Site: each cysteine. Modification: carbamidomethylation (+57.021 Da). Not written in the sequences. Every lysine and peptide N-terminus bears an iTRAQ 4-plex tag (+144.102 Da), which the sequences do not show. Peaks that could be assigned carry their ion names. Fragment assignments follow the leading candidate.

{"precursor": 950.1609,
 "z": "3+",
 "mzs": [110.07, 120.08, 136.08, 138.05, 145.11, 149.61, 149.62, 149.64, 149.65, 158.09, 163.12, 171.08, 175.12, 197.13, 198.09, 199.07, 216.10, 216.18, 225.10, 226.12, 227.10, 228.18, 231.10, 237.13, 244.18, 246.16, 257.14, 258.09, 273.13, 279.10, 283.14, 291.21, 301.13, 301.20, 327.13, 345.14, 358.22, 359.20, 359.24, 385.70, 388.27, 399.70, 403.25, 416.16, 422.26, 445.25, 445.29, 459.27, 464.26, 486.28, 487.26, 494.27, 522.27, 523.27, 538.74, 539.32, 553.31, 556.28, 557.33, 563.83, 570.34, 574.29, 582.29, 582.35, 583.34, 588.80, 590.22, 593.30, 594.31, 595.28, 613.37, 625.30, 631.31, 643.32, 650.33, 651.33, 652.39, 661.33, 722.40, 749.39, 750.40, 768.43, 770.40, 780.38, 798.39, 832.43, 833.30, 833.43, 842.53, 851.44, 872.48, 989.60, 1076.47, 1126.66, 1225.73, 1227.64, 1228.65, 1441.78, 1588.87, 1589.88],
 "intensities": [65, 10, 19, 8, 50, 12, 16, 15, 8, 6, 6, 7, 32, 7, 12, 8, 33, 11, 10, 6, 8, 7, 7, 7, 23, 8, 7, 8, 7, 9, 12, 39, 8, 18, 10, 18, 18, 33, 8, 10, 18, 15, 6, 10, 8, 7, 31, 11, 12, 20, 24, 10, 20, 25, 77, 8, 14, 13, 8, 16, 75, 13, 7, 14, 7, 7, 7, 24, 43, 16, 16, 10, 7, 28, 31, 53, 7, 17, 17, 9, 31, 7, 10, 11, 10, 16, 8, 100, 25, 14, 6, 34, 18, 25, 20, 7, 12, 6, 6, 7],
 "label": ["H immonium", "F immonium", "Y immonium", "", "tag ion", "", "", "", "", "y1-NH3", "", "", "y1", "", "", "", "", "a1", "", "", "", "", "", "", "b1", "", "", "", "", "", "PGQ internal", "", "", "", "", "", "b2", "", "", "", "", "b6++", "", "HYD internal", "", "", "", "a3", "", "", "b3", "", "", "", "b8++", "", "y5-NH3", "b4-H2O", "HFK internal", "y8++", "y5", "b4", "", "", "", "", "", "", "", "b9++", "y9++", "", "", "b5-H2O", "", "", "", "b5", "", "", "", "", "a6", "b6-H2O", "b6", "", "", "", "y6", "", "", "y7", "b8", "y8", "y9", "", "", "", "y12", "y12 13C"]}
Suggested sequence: VNESSHYDLAFTDVHFKPGQIR (confidence 0.99)
PTMs: only the fixed ones; Formula: C123[13C]6H194N34[15N]2O37; Calculated monoisotopic mass: 2847.4548 Da; Error: +2.1 ppm; Explained intensity: 44%; Backbone bonds with an ion: 15 of 21; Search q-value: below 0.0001; Organism: Mus musculus; Measured neutral mass: 2847.461 Da

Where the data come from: The biological source of the sample is Mus musculus. Conditions of this sample: material: sperm; itraq mix: Cmtm4 knockout and wild type. Protease used: trypsin. Acquisition was done on Q Exactive.